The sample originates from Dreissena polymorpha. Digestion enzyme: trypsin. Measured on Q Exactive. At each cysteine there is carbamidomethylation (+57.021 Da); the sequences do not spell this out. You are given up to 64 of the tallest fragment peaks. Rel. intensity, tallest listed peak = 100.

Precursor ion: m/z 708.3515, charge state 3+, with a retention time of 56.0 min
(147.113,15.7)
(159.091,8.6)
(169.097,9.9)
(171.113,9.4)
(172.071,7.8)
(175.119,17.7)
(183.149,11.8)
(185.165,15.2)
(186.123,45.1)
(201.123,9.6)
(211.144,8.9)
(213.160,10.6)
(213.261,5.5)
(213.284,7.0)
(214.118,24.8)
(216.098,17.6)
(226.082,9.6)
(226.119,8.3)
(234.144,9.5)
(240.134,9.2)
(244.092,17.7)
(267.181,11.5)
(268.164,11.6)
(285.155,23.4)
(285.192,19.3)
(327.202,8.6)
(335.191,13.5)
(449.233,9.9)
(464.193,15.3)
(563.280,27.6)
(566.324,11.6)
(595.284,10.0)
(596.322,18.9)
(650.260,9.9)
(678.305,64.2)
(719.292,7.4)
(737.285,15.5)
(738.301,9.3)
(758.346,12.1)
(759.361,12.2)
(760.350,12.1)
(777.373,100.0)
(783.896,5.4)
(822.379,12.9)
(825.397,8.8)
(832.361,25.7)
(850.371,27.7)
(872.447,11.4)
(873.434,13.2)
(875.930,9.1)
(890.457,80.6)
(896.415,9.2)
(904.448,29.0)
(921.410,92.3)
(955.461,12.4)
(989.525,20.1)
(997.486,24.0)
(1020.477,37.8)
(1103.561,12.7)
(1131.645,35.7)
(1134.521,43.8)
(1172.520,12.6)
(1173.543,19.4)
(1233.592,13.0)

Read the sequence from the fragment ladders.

Neutral precursor mass: 2122.033 Da, from m/z 708.3515 at charge 3+.

y series, C-terminal end first, starting from the mass of water plus a proton (19.018):
y1 147.113: +128.095 = K
y2 234.144: +87.031 = S
y3 335.191: +101.047 = T
y4 449.233: +114.042 = N
y5 563.280: +114.047 = N
y6 678.305: +115.025 = D
y7 777.373: +99.068 = V
y8 890.457: +113.084 = L/I
y9 989.525: +99.068 = V
y10 1103.561: +114.036 = N
The gap from the last y ion to the whole peptide (MH+) is 1019.48, which corresponds to unidentified residues

Here is the b series, read from the N-terminus and starting from a proton (1.007):
b? 464.193: +463.186 = unidentified residues
b? 650.260: +186.067 = possibly W, or A + D, or E + G
b? 737.285: +87.025 = S
b? 850.371: +113.086 = L/I
b? 921.410: +71.039 = A
b? 1020.477: +99.067 = V
b? 1134.521: +114.044 = N
b? 1233.592: +99.071 = V

Reading, N- to C-terminus: <gap 463.186><gap 186.067>SLAVNVLVDNNTSK (unresolved stretches are given as masses). L = Leu or Ile.

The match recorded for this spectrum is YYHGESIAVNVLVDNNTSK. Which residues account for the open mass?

463.186: YYH, 463.186 by calculation
186.067: GE, 186.064 by calculation
Peptide mass: 2122.033 Da (calculated).

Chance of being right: 99%
Annotated peaks: y(7) 777.373, b(8) 921.410, y(8) 890.457, y(6) 678.305, internal VN-CO 186.123, b(10) 1134.521, b(9) 1020.477, b(7) 850.371, y(5) 563.280, b(7)-H2O 832.361, internal VN 214.118, internal AVN 285.155, y(9) 989.525, internal NT 216.098, y(1) 147.113, b(6) 737.285, b(3) 464.193, internal VL-CO 185.165, y(3) 335.191, y(8)-NH3 873.434, b(11) 1233.592, a(7) 822.379, y(10) 1103.561, y(7)-H2O 759.361, y(7)-NH3 760.350, y(8)-H2O 872.447, internal VL 213.160, b(5) 650.260, y(4) 449.233, internal SI 201.123, y(2) 234.144, internal AV 171.113, y(3)-H2O++ 159.091, internal NVL 327.202